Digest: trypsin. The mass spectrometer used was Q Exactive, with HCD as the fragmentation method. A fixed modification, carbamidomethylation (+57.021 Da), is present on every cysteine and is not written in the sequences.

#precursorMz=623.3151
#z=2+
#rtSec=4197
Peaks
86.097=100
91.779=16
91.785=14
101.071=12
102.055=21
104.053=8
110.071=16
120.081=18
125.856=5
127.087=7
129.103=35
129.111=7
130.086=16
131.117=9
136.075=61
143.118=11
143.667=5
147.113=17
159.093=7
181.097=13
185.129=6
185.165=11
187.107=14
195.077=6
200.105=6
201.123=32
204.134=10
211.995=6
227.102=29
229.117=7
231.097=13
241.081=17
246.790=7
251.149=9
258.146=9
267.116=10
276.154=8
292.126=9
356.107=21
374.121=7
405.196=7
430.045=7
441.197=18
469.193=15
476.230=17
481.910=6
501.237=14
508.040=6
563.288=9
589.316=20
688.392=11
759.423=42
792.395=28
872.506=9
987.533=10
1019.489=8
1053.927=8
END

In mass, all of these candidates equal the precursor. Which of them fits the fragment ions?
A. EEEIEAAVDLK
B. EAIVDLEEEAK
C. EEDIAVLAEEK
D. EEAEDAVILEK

C, that is, EEDIAVLAEEK.

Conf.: almost certain, 99%
Ion assignments: y1 (147.113), y2 (276.154), y3 (405.196), y4 (476.230), y5 (589.316), y6 (688.392), y7 (759.423), y8 (872.506), y9 (987.533), b3 (374.121), y1-H2O (129.103), y1-NH3 (130.086), y2-H2O (258.146), b2-H2O (241.081), b3-H2O (356.107), b4-H2O (469.193), a1 (102.055), a2 (231.097), internal IA (185.129), internal DI-CO (201.123), internal DI (229.117), immonium L/I (86.097)